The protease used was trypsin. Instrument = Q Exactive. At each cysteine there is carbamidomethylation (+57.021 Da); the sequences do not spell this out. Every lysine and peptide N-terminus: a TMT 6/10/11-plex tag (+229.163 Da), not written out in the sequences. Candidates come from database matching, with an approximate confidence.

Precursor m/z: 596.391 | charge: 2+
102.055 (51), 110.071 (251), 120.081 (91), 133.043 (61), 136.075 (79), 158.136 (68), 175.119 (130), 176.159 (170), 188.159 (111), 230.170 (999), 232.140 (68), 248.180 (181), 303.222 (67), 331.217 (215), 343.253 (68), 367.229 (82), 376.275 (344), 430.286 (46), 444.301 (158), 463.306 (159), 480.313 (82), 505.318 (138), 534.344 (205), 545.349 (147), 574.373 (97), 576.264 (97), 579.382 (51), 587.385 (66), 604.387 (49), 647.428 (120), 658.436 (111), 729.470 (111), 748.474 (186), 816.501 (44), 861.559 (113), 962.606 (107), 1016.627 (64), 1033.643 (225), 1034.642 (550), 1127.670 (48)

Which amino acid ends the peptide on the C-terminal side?
It is lysine (K).

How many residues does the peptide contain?
A total of 7 residues.

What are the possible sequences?
TLTLASK (99%)

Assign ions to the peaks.
230.170 cleaved tag | 303.222 a1 | 331.217 b1 | 376.275 y1 | 444.301 b2 | 463.306 y2 | 534.344 y3 | 545.349 b3 | 587.385 precursor-H2O(2+) | 647.428 y4 | 658.436 b4 | 729.470 b5 | 748.474 y5 | 816.501 b6 | 861.559 y6

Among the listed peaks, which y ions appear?
y1, y2, y3, y4, y5 and y6.

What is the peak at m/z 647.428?
The signal at m/z 647.428 is annotated y4: the last 4 residues (LASK), charge 1+.

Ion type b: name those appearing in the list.
b1, b2, b3, b4, b5 and b6.

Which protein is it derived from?
Ras GTPase-activating protein 3 (NEMVEDRAFT_v1g241545, A7RYE3), residues 504 to 510.